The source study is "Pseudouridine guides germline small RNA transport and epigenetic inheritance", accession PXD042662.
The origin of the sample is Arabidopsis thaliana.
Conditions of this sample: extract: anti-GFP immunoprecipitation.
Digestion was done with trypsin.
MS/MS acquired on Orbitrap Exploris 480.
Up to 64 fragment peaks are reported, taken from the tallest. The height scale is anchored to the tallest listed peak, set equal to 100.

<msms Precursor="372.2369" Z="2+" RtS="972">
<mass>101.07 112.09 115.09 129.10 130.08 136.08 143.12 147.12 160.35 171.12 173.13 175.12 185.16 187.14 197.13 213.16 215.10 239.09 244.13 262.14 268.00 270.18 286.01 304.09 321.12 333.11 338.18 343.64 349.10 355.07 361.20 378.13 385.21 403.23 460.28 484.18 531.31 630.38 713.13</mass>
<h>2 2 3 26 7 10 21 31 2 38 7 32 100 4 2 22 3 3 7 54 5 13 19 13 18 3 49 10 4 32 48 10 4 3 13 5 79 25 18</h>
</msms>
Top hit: LVAVVDK
Assignment confidence: 0.98
PTMs: none
Chemical formula: C34H62N8O10
Calculated mass: 742.4589 Da
Matched intensity: 42%
Cleavages seen: 4 of 6
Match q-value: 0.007
Precursor neutral mass: 742.459 Da
Order not shown by the fragments: D6-K7
Matched peaks: a2 at 185.16 | b2 at 213.16 | y2-H2O at 244.13 | y2 at 262.14 | internal VAV at 270.18 | internal AVVD at 385.21 | y4 at 460.28 | y5 at 531.31 | y6 at 630.38